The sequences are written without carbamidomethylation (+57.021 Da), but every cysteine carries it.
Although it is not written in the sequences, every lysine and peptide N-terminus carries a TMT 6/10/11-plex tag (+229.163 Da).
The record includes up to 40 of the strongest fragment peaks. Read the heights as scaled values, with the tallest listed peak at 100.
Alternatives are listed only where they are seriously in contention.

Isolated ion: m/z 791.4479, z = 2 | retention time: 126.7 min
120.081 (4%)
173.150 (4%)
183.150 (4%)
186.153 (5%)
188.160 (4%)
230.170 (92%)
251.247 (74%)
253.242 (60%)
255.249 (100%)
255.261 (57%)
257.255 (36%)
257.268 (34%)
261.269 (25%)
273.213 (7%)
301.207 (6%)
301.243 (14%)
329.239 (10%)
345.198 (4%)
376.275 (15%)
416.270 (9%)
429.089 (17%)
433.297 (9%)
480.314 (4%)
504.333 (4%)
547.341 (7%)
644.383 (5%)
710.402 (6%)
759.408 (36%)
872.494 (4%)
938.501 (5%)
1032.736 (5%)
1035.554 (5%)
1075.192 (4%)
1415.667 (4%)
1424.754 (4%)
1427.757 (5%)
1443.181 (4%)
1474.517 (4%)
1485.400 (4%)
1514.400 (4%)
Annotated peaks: 230.170 intact tag, 301.243 a1, 329.239 b1, 376.275 y1, 416.270 b2, 433.297 y2, 547.341 y3, 644.383 b4, 710.402 y4, 759.408 b5, 872.494 b6, 1035.554 b7
Peptide call: VSLDDLYNGK
Assignment confidence: 0.99
Modified residues: only the fixed ones | Calculated monoisotopic mass: 1580.8816 Da | Mass error: -0.2 ppm | Source protein: DnaJ homolog subfamily A member 2 (DNAJA2, A0A3Q2C745)

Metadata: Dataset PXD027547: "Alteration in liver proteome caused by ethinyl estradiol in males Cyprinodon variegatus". Organism: Cyprinodon variegatus. Sample details: run type: fraction series; material: liver; sex: male; TMT mix: 5 ethinyl estradiol 100 ng/L pools and 5 solvent control (DMSO) pools; time: 7 days exposure. The digesting enzyme was trypsin. Spectra were acquired on LTQ Orbitrap Elite.